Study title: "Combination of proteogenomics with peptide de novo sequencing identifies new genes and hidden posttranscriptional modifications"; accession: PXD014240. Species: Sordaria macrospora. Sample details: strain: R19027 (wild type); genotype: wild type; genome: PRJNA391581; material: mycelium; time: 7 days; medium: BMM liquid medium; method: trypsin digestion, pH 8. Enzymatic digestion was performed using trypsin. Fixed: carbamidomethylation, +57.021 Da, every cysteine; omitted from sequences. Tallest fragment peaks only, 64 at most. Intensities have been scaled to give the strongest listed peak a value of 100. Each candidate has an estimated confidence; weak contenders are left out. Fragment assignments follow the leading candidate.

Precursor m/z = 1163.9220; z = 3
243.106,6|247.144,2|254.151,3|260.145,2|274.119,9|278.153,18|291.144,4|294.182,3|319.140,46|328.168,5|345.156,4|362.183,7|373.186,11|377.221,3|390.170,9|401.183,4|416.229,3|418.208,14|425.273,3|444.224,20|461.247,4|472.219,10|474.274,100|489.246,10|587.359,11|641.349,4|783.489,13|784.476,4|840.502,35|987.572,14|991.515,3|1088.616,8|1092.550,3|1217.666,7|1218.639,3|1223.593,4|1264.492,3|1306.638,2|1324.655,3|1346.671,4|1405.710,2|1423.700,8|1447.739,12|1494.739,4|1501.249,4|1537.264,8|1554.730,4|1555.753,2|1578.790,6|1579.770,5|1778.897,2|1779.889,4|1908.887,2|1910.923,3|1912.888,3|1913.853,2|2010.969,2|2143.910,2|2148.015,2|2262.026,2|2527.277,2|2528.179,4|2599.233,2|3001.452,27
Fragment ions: 278.153 (y2), 377.221 (y3), 474.274 (y4), 587.359 (y5), 294.182 (y5²⁺), 783.489 (y7), 840.502 (y8), 987.572 (y9), 1088.616 (y10), 1217.666 (y11), 1447.739 (y13), 1578.790 (y14), 1778.897 (y16), 2010.969 (y18), 1501.249 (y27²⁺), 319.140 (b3), 418.208 (b4), 489.246 (b5), 260.145 (y2-H2O), 401.183 (b4-NH3), 472.219 (b5-NH3), 291.144 (a3), 461.247 (a5), 247.144 (internal FV), 254.151 (internal GPV), 328.168 (internal PVM), 425.273 (internal PTLL), 641.349 (internal PTLLTD), 1779.889 (y16 isotope)
Top candidate: GNFVAPTLLTDVNHTMTVMTEETFGPVIPVMK, 0.99
Elemental formula: C156H249N37O47S3; Monoisotopic mass: 3488.7394 Da; Precursor error: +1.4 ppm; Share of listed intensity explained: 66%; Source protein: aldehyde dehydrogenase (NAD(+)) (SMACR_03754, A0A8S8ZIJ7); Protein positions: 347-378; Neutral mass: 3488.744 Da; Stretches of unproven order: G1-F3, P6-H14, T15-M16, T17-V18, T20-E21, P26-V27, M31-K32